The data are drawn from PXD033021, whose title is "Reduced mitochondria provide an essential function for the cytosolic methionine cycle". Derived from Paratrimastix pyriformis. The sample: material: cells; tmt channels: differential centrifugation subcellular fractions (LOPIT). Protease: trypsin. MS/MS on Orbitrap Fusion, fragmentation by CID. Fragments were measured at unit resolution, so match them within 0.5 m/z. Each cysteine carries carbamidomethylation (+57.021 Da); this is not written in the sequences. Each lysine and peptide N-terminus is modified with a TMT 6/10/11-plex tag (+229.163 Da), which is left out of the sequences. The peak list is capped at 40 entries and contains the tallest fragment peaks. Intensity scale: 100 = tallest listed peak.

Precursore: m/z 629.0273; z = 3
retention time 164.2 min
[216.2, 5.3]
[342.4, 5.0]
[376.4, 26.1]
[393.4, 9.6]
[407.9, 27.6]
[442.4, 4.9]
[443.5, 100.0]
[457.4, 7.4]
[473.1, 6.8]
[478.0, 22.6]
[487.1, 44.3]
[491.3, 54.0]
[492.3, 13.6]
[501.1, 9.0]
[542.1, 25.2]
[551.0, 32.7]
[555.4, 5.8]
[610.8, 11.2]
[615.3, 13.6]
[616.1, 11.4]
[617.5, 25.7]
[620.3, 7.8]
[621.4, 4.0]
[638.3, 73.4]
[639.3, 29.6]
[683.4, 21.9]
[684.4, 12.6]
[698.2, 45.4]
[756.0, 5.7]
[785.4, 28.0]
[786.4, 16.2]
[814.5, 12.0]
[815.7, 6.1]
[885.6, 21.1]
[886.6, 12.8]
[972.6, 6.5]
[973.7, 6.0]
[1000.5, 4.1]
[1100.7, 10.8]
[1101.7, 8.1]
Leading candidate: LVLQMASQFFDK
Assignment confidence: 0.99
Modifications: only the fixed ones | Molecular formula: C82[13C]8H143N17[15N]2O22S | Precursor mass error: +0.8 ppm | Intensity explained: 90% | Taxon: Paratrimastix pyriformis | Neutral mass: 1884.060 Da | Stretches of unproven order: L1-V2
Peak assignments: 443.5: b6++, 638.3: y3, 491.3: y2, 698.2: b10++, 487.1: b7++, 551.0: b8++, 639.3: y3 isotope, 785.4: y4, 407.9: b5++, 376.4: y1, 542.1: b8-H2O++, 478.0: b7-H2O++, 683.4: b4, 885.6: b6, 786.4: y4 isotope, 492.3: y2 isotope, 615.3: b9-H2O++, 886.6: b6 isotope, 684.4: b4 isotope, 814.5: b5, 1100.7: b8, 393.4: y4++, 501.1: y6++, 1101.7: b8 isotope, 620.3: y3-H2O, 457.4: y5++, 972.6: b7, 815.7: b5 isotope, 555.4: b3, 342.4: b4++, 442.4: b2, 1000.5: y6